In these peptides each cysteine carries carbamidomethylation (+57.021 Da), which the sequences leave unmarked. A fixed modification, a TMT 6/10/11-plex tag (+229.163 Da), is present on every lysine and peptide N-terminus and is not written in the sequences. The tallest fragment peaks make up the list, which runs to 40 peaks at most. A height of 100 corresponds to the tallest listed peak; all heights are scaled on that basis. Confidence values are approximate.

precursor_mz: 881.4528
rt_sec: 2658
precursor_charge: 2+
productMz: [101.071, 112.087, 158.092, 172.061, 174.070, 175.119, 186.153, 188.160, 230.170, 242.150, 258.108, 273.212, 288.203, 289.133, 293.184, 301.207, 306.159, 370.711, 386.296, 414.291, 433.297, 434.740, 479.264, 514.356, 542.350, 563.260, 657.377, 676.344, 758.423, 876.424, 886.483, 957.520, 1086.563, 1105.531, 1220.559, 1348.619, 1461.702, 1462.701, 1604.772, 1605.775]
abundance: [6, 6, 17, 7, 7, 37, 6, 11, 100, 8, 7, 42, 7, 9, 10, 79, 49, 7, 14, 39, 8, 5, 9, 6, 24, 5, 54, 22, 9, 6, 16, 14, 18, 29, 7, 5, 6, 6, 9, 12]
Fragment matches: 175.119 y1, 306.159 y2, 563.260 y4, 676.344 y5, 876.424 y7, 1105.531 y9, 1220.559 y10, 1348.619 y11, 1461.702 y12, 301.207 b1, 414.291 b2, 542.350 b3, 657.377 b4, 758.423 b5, 886.483 b6, 957.520 b7, 1086.563 b8, 158.092 y1-NH3, 289.133 y2-NH3, 273.212 a1, 386.296 a2, 514.356 a3, 242.150 internal LQ, 258.108 internal QE, 101.071 immonium Q, 112.087 immonium R-NH3, 230.170 cleaved tag, 1462.701 y12 isotope
Leading candidate: ALQDTQAEIQEMR, very high
PTMs: only the fixed ones | Calculated mass: 1760.8930 Da | Mass error: -1.1 ppm | Share of listed intensity explained: 87% | Cleavages seen: 11 of 12 | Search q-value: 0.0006 | Source protein: Syncoilin (Sync, Q9EPM5) | Residues: 349-361 | Precursor neutral mass: 1760.891 Da

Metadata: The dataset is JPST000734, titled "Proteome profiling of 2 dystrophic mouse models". Sample from Mus musculus. Proteins were proteolysed with trypsin. MS/MS on Q Exactive, fragmentation by HCD.